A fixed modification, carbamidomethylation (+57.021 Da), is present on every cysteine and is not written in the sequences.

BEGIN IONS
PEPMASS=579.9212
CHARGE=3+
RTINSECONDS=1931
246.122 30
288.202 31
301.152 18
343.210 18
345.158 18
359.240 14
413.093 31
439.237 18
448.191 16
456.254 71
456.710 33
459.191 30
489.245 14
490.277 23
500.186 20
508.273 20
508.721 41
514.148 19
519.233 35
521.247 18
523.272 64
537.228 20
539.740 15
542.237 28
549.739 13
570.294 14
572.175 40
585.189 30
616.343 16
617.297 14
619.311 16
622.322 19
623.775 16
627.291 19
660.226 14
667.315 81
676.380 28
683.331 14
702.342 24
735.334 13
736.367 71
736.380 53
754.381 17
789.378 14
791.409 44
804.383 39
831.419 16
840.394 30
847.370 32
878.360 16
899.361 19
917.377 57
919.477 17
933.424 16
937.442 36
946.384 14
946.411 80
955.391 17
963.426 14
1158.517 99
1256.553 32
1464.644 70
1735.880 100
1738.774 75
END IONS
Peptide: CLAFYHPDDESDLR
Confidence: 0.90
Modifications: only the fixed ones | Molecular formula: C75H108N20O26S | Calculated mass: 1736.7464 Da | Mass error: -2.7 ppm | Intensity explained: 15% | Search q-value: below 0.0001 | Protein match: 5-dehydro-2-deoxygluconokinase IolC (iolC, A0A0H3C6B4) | Taxon: Caulobacter vibrioides
Fragment assignments:
y2 288.202
y5 619.311
y8 946.411
y9(2+) 542.237
y10(2+) 623.775
y12 1464.644
y13(2+) 789.378
b3 345.158
y5-H2O(2+) 301.152

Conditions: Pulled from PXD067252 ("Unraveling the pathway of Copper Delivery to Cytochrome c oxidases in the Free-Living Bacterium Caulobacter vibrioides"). The sample was obtained from Caulobacter vibrioides NA1000. Sample conditions: strain: NA1000; material: whole cells. Enzyme used for proteolysis: trypsin. Acquisition instrument: timsTOF Pro.